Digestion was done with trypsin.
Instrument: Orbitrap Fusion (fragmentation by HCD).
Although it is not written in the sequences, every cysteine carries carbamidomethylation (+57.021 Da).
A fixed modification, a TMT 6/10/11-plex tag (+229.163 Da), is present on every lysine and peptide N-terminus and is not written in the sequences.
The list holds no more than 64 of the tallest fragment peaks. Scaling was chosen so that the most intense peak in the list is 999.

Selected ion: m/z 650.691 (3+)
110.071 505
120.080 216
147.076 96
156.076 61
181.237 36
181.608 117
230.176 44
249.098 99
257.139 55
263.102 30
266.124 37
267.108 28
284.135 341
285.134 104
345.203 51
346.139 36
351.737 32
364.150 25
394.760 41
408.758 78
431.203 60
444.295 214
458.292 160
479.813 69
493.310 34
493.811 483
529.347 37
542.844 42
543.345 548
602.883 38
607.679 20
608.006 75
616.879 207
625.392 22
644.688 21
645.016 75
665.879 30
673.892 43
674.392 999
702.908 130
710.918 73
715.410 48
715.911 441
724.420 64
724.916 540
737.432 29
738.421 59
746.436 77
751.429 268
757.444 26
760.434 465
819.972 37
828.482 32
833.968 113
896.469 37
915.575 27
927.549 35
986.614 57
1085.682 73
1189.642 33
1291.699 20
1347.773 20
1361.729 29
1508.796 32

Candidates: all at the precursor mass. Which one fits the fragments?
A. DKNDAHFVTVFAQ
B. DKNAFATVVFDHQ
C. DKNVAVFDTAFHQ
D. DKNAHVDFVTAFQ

C. Per candidate, the matched b and y ions number 4 for A, 7 for B, 18 for C and 4 for D.

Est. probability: 99%
Identified fragments: imm(H) = 110.07, imm(F) = 120.08, y1+ = 147.08, internal FD = 263.10, y2-NH3+ = 267.11, y2+ = 284.14, b1+ = 345.20, b2++ = 351.74, b3++ = 408.76, y3+ = 431.20, b4++ = 458.29, b5++ = 493.81, b6++ = 543.35, b7++ = 616.88, prec-H2O+++ = 644.69, prec-NH3+++ = 645.02, b8-NH3++ = 665.88, b8++ = 674.39, b9-H2O++ = 715.91, b9++ = 724.92, b10-H2O++ = 751.43, b10++ = 760.43, b11++ = 833.97, b4+ = 915.58, b5+ = 986.61, b6+ = 1085.68, b8+ = 1347.77